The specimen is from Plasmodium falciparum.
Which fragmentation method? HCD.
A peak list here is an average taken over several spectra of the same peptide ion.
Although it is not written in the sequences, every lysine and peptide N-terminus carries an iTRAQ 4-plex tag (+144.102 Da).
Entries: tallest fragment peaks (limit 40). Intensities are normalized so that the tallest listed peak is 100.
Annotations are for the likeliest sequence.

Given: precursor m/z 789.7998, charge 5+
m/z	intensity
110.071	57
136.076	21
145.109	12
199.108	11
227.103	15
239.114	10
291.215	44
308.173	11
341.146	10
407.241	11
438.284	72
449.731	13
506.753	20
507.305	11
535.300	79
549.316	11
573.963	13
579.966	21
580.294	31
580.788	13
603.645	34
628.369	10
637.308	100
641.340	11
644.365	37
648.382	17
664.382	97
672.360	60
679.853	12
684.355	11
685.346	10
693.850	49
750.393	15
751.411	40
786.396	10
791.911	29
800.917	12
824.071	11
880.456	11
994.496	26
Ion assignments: {"291.215": "y1", "438.284": "y2", "664.382": "y4", "751.411": "y5", "880.456": "y6", "994.496": "y7", "308.173": "b1", "407.241": "b2", "535.300": "b3", "672.360": "b4", "449.731": "b6(2+)", "506.753": "b7(2+)", "637.308": "b9(2+)", "693.850": "b10(2+)", "750.393": "b11(2+)", "800.917": "b12(2+)", "579.966": "b13(3+)", "603.645": "b14(3+)", "641.340": "b15(3+)", "684.355": "b16(3+)", "549.316": "y3-H2O", "791.911": "b12-H2O(2+)", "507.305": "a3", "644.365": "a4", "786.396": "parent-NH3(5+)", "199.108": "PE-CO internal", "227.103": "PE internal", "239.114": "TH internal", "341.146": "PEN internal", "110.071": "Imm-H", "136.076": "Imm-Y", "145.109": "cleaved tag", "580.294": "b13(3+) M+1"}
Sequence: YVQHPENFNILTHALEGYESLHTINESPEFK
Estimated probability: 99%
Runners-up: -
Formula: C174[13C]6H266N44[15N]2O54; Matched intensity: 92%; Bond coverage: 20 of 30; Residues whose order the peaks leave open: P5-E6, F8-N9, G17-I24, P28-E29